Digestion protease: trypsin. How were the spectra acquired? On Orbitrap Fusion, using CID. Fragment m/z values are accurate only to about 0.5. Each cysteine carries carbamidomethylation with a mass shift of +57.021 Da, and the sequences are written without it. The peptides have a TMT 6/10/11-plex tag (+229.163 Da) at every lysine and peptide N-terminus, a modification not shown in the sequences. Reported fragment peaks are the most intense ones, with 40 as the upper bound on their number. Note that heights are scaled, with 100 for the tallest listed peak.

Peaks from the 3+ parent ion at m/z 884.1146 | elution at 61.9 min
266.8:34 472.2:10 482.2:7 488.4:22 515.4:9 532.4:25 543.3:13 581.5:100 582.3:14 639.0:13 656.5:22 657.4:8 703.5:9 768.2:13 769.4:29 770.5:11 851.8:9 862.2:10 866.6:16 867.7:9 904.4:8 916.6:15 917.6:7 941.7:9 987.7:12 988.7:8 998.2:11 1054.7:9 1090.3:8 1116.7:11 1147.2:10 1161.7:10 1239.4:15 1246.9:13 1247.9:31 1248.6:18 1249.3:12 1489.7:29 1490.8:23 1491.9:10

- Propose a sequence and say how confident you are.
  #1 QNALLFAEEEDGEAGAEDKR (0.99)

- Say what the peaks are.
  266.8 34 y_2 2+
472.2 10 b_2
482.2 7 ?
488.4 22 y_7 2+
515.4 9 y_2-NH3 or a_3
532.4 25 y_2
543.3 13 b_3
581.5 100 y_9 2+
582.3 14 ?
639.0 13 y_10 2+
656.5 22 b_4
657.4 8 b_4 13C
703.5 9 y_11 2+
768.2 13 y_12 2+
769.4 29 b_5
770.5 11 b_5 13C
851.8 9 ?
862.2 10 ?
866.6 16 ?
867.7 9 ?
904.4 8 y_6
916.6 15 b_6
917.6 7 b_6 13C
941.7 9 y_15 2+
987.7 12 b_7
988.7 8 b_7 13C
998.2 11 y_16 2+
1054.7 9 y_17 2+
1090.3 8 y_18 2+
1116.7 11 b_8
1147.2 10 y_19 2+
1161.7 10 y_9
1239.4 15 ?
1246.9 13 ?
1247.9 31 ?
1248.6 18 ?
1249.3 12 ?
1489.7 29 b_11
1490.8 23 b_11 13C
1491.9 10 ?

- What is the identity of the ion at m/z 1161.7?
  Ion: y_9. m/z: 1161.7. Corresponds to the last 9 residues (GEAGAEDKR), charge 1+.